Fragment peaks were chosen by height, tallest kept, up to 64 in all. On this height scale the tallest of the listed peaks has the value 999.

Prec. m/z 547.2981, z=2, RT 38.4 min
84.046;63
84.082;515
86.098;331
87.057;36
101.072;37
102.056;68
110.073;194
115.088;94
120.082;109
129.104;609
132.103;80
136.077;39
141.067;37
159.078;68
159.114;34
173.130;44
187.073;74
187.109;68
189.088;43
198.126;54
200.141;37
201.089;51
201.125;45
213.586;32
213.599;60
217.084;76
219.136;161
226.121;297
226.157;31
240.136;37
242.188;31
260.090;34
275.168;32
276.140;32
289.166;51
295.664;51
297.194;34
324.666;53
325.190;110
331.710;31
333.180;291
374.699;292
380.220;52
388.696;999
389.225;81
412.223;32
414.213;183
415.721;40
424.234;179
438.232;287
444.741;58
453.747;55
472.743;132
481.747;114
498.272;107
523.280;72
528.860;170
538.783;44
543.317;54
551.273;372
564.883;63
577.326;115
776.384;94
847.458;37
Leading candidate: GEARHPQVSL 0.99
PTMs: none
Bond coverage: 7 of 9
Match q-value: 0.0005
From protein: Mastermind-like domain-containing protein 1 (MAMLD1, Q13495)
Location: 690-699
Organism: Homo sapiens
Observed mass: 1092.582 Da
Stretches of unproven order: G1-E2, A3-R4
Assignments: E-H2O immonium (84.046); L/I immonium (86.098); Q immonium (101.072); E immonium (102.056); H immonium (110.073); y1 (132.103); a2 (159.078); internal VS-CO (159.114); b2 (187.073); internal VS (187.109); internal PQ-CO (198.126); internal EA (201.089); y2-H2O (201.125); y2 (219.136); internal PQ (226.121); b5++ (276.140); b6++ (324.666); internal PQV (325.190); b7++ (388.696); internal PQVS (412.223); b4 (414.213); b8++ (438.232); b9-H2O++ (472.743); b9++ (481.747); a5 (523.280); precursor-NH3++ (538.783); y5 (543.317); b5 (551.273); b7 (776.384)

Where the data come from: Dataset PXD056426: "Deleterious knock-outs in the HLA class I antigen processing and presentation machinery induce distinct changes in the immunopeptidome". The sample comes from Homo sapiens. The sample: strain: HAP1; material: cultured cells; extract: HLA class I immunopeptides (W6/32 immunoprecipitation). A protease was not used on the sample before the peptides were measured. Measured on Q Exactive HF (HCD).